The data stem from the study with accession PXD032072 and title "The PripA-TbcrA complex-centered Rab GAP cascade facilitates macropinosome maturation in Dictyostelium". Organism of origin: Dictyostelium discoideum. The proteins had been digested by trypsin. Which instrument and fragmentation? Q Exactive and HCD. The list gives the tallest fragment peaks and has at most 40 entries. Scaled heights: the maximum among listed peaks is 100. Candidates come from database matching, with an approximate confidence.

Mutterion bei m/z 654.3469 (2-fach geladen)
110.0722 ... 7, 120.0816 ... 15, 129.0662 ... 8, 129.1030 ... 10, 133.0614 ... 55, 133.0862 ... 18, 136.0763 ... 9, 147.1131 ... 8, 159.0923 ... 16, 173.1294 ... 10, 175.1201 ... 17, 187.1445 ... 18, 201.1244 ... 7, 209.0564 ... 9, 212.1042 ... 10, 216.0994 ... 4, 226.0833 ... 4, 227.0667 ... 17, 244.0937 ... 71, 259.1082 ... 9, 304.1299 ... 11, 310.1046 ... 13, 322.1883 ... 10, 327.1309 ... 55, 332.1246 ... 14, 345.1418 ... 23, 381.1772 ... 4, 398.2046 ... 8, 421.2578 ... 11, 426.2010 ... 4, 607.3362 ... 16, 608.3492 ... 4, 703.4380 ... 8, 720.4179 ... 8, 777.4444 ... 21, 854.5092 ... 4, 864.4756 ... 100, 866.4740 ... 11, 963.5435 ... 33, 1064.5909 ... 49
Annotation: y1 at 175.12, y2 at 322.19, y3 at 421.26, y4 at 607.34, y5 at 720.42, y6 at 777.44, y7 at 864.48, y8 at 963.54, y9 at 1064.59, b2 at 244.09, b3 at 345.14, b2-18 at 226.08, b2-17 at 227.07, b3-18 at 327.13, b4-18 at 426.20, a2 at 216.10, int(TV-28) at 173.13, int(TV) at 201.12, immonium F at 120.08, immonium W at 159.09
Best hit: DQTVSGLWVFR (99%)
Mods: none
Chemical formula: C60H90N16O17
Calculated mass: 1306.6670 Da
Share of listed intensity explained: 68%
Protein: Glutathione S-transferase domain-containing protein (efa1G, B0G141)
Protein positions: 344-354
Organism: Dictyostelium discoideum
Residues the ladder does not order: D1-Q2